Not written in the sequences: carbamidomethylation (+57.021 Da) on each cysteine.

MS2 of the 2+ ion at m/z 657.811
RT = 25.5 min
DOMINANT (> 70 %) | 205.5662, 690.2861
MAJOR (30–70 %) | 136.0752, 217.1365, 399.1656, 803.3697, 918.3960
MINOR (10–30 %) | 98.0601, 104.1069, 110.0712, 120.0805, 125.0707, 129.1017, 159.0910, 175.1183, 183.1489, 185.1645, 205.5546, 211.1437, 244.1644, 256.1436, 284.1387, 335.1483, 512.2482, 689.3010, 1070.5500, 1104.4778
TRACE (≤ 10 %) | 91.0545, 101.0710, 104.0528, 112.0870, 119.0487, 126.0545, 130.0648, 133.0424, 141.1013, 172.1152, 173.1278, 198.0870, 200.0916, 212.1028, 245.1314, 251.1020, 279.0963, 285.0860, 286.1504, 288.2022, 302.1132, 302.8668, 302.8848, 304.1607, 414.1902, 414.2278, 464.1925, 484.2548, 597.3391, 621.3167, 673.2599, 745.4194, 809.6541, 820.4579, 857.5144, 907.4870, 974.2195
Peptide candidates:
* LPWDIPEQ[Deamidated]CR 99%
Modified residues: deamidation on Q8 | Calculated monoisotopic mass: 1313.6074 Da | Intensity explained: 41% | Backbone bonds with an ion: 7 of 9 | From protein: Carnitine O-palmitoyltransferase 1, muscle isoform (Cpt1b, Q924X2) | Species: Mus musculus | Precursor neutral mass: 1313.607 Da | Order not fixed by the main ion series: L1-P2, P6-E7
Peak assignments: 175.1183: y1 | 335.1483: y2 | 464.1925: y3 | 690.2861: y5 | 803.3697: y6 | 918.3960: y7 | 1104.4778: y8 | 211.1437: b2 | 512.2482: b4 | 673.2599: y5-NH3 | 183.1489: a2 | 484.2548: a4 | 399.1656: PWD internal | 112.0870: immonium R-NH3 | 133.0424: immonium C(cam) | 159.0910: immonium W

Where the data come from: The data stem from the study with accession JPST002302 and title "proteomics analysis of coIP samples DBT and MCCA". Organism of origin: Mus musculus. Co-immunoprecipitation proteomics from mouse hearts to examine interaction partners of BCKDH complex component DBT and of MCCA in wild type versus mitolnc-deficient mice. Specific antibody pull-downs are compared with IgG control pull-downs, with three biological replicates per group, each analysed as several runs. The sample: genotype: wild type; treatment: IgG control pull-down. The enzyme used for digestion was trypsin. MS instrument: Q Exactive | fragmentation: HCD.